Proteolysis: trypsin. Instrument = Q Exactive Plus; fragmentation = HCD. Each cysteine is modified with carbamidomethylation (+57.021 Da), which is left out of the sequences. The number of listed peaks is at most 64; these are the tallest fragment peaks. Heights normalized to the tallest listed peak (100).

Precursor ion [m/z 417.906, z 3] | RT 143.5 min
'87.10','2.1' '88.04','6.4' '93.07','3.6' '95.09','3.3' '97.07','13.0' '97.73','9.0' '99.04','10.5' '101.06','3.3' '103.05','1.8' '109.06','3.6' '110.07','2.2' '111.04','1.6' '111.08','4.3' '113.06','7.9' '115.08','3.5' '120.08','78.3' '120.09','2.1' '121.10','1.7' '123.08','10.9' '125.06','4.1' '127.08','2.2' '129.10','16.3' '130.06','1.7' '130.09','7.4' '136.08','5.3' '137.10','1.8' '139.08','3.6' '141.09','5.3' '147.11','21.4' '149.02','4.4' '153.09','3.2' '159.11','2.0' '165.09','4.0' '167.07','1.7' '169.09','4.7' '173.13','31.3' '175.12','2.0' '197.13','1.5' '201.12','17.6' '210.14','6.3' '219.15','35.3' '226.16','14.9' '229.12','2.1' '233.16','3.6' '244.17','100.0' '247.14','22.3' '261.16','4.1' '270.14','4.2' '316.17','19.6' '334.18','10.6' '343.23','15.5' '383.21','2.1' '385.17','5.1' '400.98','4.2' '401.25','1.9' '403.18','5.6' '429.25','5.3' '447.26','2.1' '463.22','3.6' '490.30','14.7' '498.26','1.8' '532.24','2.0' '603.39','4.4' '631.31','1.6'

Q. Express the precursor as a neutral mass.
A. Subtract 1.00728 from the m/z and multiply the result by 3: 1250.696 Da.

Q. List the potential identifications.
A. FVSISDLFVPK
Posterior probability: 99%
Other possibilities: none found

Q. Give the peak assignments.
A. y1 at 147.11, y2 at 244.17, y3 at 343.23, y4 at 490.30, y5 at 603.39, b2 at 247.14, b3 at 334.18, b4 at 447.26, y1-18 at 129.10, y1-17 at 130.09, y2-18 at 226.16, b3-18 at 316.17, b4-18 at 429.25, a2 at 219.15, internal SI-28 at 173.13, internal VP at 197.13, internal SI at 201.12, internal DL at 229.12, internal LF-28 at 233.16, internal LF at 261.16, internal SISD at 403.18, internal SDLF at 463.22, immonium D at 88.04, immonium F at 120.08